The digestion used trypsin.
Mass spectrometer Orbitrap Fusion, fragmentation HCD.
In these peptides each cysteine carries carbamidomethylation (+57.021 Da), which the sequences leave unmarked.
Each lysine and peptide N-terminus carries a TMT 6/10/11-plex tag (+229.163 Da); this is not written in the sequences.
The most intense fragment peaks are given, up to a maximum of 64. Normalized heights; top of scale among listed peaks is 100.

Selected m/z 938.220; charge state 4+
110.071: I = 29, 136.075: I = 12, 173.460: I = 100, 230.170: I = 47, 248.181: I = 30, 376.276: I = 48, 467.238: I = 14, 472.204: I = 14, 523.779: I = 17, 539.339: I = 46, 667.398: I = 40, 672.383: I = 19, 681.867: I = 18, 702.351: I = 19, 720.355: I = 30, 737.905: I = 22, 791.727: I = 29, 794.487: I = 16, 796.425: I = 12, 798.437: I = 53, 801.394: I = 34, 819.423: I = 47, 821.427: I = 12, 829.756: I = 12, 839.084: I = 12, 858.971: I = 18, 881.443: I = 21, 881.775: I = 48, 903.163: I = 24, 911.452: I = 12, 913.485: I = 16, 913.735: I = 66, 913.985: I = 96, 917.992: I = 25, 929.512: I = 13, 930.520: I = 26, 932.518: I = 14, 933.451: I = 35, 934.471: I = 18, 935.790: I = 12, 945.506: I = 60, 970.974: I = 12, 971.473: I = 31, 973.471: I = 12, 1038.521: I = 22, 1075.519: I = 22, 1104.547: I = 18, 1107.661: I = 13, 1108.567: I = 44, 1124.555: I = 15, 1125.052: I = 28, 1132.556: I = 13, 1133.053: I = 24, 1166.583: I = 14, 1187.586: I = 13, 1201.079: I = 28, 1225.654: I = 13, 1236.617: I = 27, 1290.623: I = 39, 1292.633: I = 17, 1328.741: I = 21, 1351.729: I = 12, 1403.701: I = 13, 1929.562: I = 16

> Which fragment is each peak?
376.276,y1 +K
539.339,y2 +Y
667.398,y3 +Q
798.437,y4 +M
945.506,y5 +F
1108.567,y6 +Y
1236.617,y7 +Q
970.974,y13^2
1124.555,y16^2 +VAH
720.355,b4
819.423,b5 +V
1290.623,b9
1403.701,b10 +L
1038.521,b16^2
1132.556,b18^2 +MG
1201.079,b19^2 +H
881.443,b21^3 +IQ
935.790,b22^3 +Y
702.351,b4-H2O
472.204,internal NLED
110.071,immonium H
136.075,immonium Y
230.170,tag ion
881.775,b21^3 13C
1125.052,y16^2 13C
1133.053,b18^2 13C

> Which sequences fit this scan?
QCTTVNLEDLVVAHHEMGHIQYFMQYK (firm, 99%)

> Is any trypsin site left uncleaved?
Zero.

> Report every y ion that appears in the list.
y1, y2, y3, y4, y5, y6, y7, y13 and y16.

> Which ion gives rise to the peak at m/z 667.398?
The peak at m/z 667.398 is y3: the last 3 residues (QYK), charge 1+.

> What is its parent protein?
Angiotensin-converting enzyme (ACE, P12821), residues 974 to 1000.